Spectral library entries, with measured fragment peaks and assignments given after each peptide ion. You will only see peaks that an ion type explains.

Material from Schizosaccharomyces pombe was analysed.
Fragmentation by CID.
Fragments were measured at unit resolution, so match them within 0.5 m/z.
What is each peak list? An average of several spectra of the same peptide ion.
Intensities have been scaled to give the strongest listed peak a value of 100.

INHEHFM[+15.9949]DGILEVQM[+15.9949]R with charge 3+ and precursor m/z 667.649
(887.6,11) y14++
(840.7,8) b14++
(792.3,17) y6 isotope
(791.3,48) y6
(776.5,29) b13++
(773.3,7) y6-H2O
(727.0,26) b12++
(718.1,8) b12-H2O++
(678.3,14) y5
(653.5,14) b11-H2O++
(631.2,10) b5
(605.9,100) b10++
(597.0,17) b10-H2O++
(592.0,33) y14+++
(549.4,50) y4 or b9++
(520.8,10) b8++
(450.3,14) y3
(396.3,7) y6++
Confidence in the match: 99%